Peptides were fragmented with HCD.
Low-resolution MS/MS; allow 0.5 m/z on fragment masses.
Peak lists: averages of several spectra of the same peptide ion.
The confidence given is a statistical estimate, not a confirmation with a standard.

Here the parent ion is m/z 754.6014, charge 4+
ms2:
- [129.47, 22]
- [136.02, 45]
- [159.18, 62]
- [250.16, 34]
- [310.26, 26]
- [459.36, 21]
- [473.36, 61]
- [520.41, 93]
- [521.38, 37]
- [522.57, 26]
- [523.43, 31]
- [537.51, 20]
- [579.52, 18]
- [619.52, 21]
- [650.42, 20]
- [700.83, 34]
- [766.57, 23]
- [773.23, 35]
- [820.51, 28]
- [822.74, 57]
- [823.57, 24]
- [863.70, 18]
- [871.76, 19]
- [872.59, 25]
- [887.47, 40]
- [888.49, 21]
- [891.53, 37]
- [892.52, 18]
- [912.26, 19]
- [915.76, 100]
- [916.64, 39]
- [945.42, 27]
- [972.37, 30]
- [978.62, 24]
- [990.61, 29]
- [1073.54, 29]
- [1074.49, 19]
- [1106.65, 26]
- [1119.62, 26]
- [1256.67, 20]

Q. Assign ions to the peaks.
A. y4 = 521.38, y5 +E = 650.42, y7 +GL = 820.51, y8 +A = 891.53, y9 +V = 990.61, y10 +E = 1119.62, y11 +H = 1256.67, y13++ +C[Carbamidomethyl]Q = 773.23, y14++ +V = 822.74, y16++ +SV = 915.76, y17++ +L = 972.37, b8 = 887.47, b9 +W = 1073.54, b9++ = 537.51, b15-H2O++ or y15++ = 871.76, imm(Y) = 136.02, imm(W) = 159.18, b8 isotope = 888.49, y8 isotope = 892.52, b9 isotope = 1074.49

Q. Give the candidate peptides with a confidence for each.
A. YGAHQDTNWLSVVC[Carbamidomethyl]QHEVAGLEMQSR (confidence 99%)

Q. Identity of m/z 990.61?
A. It is y9 at m/z 990.61: the last 9 residues (VAGLEMQSR), charge 1+.

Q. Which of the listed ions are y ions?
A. y4, y5, y7, y8, y9, y10, y11, y13, y14, y16 and y17.